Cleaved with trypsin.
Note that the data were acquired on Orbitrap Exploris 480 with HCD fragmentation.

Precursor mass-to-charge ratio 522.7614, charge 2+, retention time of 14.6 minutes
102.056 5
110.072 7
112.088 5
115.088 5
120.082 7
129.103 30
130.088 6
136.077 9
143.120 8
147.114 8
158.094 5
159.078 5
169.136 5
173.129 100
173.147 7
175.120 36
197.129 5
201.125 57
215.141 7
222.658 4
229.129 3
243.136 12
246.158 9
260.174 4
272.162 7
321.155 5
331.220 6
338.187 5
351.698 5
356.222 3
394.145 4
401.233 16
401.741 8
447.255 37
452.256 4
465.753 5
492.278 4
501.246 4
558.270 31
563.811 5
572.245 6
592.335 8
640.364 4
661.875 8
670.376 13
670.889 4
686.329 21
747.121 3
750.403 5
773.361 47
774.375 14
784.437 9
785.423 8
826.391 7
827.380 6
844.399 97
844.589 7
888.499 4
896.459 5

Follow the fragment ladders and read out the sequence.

In neutral form, the 2+ precursor at m/z 522.7614 has a mass of 1043.508 Da.

y series, reading in from the C-terminus, initial value water plus a proton (19.018):
y1 175.120: +156.102 = R
y2 338.187: +163.067 = Y
y3 501.246: +163.059 = Y
y4 558.270: +57.024 = G
y5 686.329: +128.059 = Q
y6 773.361: +87.032 = S
y7 844.399: +71.038 = A
Taking the last y ion from MH+ leaves 200.12 = possibly L/I + S, or T + V (order not shown)

b ladder, starting at 1.007 for a proton, read from the N-terminus:
b2 201.125: +200.118 = possibly L/I + S, or T + V (order not shown)
b3 272.162: +71.037 = A

Sequence with mass gaps: <200.118>ASQGYYR.

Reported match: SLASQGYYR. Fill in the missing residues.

200.118 = SL (calculated 200.116)
The peptide's calculated mass is 1043.504 Da.

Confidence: 99%
Interpreted peaks: imm(R-NH3) 112.09, imm(Y) 136.08, y1-NH3 158.09, int AS 159.08, a2 173.13, y1 175.12, b2 201.13, b3 272.16, y2-NH3 321.16, y2 338.19, y3 501.25, y4 558.27, y5 686.33, y6 773.36, y7-H2O 826.39, y7-NH3 827.38, y7 844.40